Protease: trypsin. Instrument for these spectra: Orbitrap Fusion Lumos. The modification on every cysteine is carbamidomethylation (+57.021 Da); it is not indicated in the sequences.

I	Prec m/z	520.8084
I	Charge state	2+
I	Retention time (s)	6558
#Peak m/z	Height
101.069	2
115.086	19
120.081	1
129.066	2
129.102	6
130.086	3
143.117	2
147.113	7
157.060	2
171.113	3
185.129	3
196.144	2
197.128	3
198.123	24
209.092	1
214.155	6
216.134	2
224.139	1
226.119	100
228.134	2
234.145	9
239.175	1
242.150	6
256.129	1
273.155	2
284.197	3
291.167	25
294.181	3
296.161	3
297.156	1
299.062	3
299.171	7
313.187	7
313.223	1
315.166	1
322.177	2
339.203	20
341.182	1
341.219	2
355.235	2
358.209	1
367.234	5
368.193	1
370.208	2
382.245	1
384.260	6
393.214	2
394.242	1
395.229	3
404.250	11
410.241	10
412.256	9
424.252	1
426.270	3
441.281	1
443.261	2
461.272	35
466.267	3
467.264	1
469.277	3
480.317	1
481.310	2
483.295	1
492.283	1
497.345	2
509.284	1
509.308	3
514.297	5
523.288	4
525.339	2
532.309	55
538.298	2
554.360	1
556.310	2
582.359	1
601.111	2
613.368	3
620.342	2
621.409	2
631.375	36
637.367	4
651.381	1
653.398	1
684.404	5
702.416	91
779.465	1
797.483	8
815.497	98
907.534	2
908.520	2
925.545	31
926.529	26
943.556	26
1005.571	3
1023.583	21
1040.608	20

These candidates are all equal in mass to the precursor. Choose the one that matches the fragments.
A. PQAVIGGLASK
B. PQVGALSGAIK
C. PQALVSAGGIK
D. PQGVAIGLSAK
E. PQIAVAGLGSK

E - PQIAVAGLGSK.

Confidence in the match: 99%
Ion assignments: 129.07 int(AG), 129.10 y1-H2O, 130.09 y1-NH3, 143.12 int(AV-CO), 147.11 y1, 171.11 int(AV), 185.13 int(IA), 198.12 a2, 209.09 b2-NH3, 214.16 int(QI-CO), 216.13 y2-H2O, 226.12 b2, 228.13 int(VAG), 234.15 y2, 242.15 int(QI), 273.16 y3-H2O, 284.20 int(IAV), 291.17 y3, 299.17 int(AVAG), 313.19 int(QIA), 315.17 int(GLGS), 322.18 b3-NH3, 339.20 b3, 341.22 int(VAGL), 355.24 int(IAVA), 382.25 a4, 393.21 b4-NH3, 404.25 y4, 410.24 b4, 412.26 int(QIAV), 443.26 y5-H2O, 461.27 y5, 481.31 a5, 492.28 b5-NH3, 509.31 b5, 514.30 y6-H2O, 532.31 y6, 613.37 y7-H2O, 620.34 b7-NH3, 631.38 y7, 637.37 b7, 684.40 y8-H2O, 702.42 y8, 797.48 y9-H2O, 815.50 y9, 925.55 y10-H2O, 926.53 y10-NH3, 943.56 y10, 1040.61 precursor